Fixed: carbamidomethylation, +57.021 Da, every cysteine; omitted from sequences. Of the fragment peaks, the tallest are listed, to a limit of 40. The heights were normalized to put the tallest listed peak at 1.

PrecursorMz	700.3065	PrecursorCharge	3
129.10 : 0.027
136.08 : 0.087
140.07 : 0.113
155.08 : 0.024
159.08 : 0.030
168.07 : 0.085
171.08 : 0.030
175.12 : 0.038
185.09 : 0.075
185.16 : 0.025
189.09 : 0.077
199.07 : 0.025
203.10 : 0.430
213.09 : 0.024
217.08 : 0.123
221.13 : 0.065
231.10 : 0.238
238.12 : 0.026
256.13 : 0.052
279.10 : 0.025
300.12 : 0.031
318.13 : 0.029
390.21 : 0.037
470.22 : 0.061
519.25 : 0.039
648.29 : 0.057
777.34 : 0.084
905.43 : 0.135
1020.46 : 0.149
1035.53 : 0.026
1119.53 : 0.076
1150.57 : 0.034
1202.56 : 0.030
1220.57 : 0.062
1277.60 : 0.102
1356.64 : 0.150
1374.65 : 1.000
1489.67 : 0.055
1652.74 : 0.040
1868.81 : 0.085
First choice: TESEYDPGTVDKEEEQSR 99%
Modified residues: none
Calculated monoisotopic mass: 2097.8975 Da
Precursor mass error: +0.1 ppm
Cleavages seen: 15 of 17
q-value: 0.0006
Neutral mass: 2097.898 Da
Order taken from the database: T1-E2, Q16-S17
What each peak is:
129.10 : 0.027 unassigned
136.08 : 0.087 imm Y
140.07 : 0.113 unassigned
155.08 : 0.024 int PG
159.08 : 0.030 int GT
168.07 : 0.085 unassigned
171.08 : 0.030 unassigned
175.12 : 0.038 y1
185.09 : 0.075 unassigned
185.16 : 0.025 unassigned
189.09 : 0.077 int ES-CO
199.07 : 0.025 int ES-H2O
203.10 : 0.430 a2
213.09 : 0.024 b2-H2O
217.08 : 0.123 int ES
221.13 : 0.065 unassigned
231.10 : 0.238 b2
238.12 : 0.026 int PGT-H2O
256.13 : 0.052 int PGT
279.10 : 0.025 int YD
300.12 : 0.031 b3-H2O
318.13 : 0.029 b3
390.21 : 0.037 y3
470.22 : 0.061 int PGTVD
519.25 : 0.039 y4
648.29 : 0.057 y5
777.34 : 0.084 y6
905.43 : 0.135 y7
1020.46 : 0.149 y8
1035.53 : 0.026 unassigned
1119.53 : 0.076 y9
1150.57 : 0.034 unassigned
1202.56 : 0.030 y10-H2O
1220.57 : 0.062 y10
1277.60 : 0.102 y11
1356.64 : 0.150 y12-H2O
1374.65 : 1.000 y12
1489.67 : 0.055 y13
1652.74 : 0.040 y14
1868.81 : 0.085 y16

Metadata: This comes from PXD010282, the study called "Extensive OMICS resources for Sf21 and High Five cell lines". Species listed for the study: Spodoptera frugiperda and Trichoplusia ni. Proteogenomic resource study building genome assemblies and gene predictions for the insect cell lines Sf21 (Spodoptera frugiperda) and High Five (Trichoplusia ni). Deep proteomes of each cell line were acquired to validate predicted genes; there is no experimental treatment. Conditions of this sample: strain: Sf21; material: cells; extract: tryptic peptides, high pH reversed-phase prefractionated; method: MaxQuant Andromeda peak list, HCD FTMS. The digesting enzyme was trypsin. The peak lists were processed by MaxQuant, which moves fragments of known charge to their 1+ m/z.